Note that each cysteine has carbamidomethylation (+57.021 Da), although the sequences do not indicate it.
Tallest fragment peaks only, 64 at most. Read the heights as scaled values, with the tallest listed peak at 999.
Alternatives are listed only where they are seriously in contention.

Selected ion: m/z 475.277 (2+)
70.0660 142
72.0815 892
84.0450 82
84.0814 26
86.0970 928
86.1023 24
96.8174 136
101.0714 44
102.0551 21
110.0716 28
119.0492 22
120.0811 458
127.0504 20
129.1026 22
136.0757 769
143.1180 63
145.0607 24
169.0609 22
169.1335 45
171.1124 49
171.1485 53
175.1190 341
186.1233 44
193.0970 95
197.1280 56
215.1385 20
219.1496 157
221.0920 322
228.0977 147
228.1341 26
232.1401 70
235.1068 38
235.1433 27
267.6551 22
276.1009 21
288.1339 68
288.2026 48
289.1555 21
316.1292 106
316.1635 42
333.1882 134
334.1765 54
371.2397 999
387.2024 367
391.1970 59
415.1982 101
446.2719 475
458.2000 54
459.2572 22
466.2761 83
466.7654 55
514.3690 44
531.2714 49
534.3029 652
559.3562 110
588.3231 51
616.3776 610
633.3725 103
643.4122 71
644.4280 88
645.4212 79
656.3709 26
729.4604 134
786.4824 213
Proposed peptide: YGLGILTGR - near certain
Modifications: none
Theoretical neutral mass: 948.5393 Da
Matched intensity: 46%
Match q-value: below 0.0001
Order not shown by the fragments: none
Labelled peaks: 86.0970 imm(L/I) | 136.0757 imm(Y) | 143.1180 GL-CO internal | 171.1124 GL internal | 175.1190 y1+ | 193.0970 a2+ | 197.1280 LT-H2O internal | 215.1385 LT internal | 221.0920 b2+ | 228.1341 GLG internal | 232.1401 y2+ | 316.1635 b3-H2O+ | 333.1882 y3+ | 334.1765 b3+ | 391.1970 b4+ | 446.2719 y4+ | 466.2761 precursor-H2O++ | 466.7654 precursor-NH3++ | 559.3562 y5+ | 616.3776 y6+ | 729.4604 y7+ | 786.4824 y8+

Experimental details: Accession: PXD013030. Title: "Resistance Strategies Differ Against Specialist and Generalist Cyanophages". Digestion was done with trypsin. The instrument in this experiment was Q Exactive; ions were fragmented by HCD.